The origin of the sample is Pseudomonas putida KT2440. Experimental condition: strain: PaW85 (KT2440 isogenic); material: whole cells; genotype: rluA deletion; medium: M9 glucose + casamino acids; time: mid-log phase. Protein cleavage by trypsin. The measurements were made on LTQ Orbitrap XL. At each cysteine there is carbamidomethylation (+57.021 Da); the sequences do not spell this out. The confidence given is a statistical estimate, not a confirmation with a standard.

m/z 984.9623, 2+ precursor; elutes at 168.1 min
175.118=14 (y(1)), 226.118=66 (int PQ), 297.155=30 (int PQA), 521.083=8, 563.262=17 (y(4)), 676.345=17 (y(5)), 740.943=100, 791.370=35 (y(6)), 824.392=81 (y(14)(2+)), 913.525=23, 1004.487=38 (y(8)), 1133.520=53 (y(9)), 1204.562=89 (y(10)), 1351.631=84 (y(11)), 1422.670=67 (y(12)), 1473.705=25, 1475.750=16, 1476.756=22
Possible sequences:
  YGTPQAFAENVDIEMQR (confidence 0.99)
Mods: none
Chemical formula: C85H129N23O29S
Theoretical neutral mass: 1967.9047 Da
Cleavages seen: 10 of 16
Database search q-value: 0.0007
Organism: Pseudomonas putida
Measured neutral mass: 1967.910 Da
Order not shown by the fragments: Y1-T3, P4-Q5, N10-V11, E14-Q16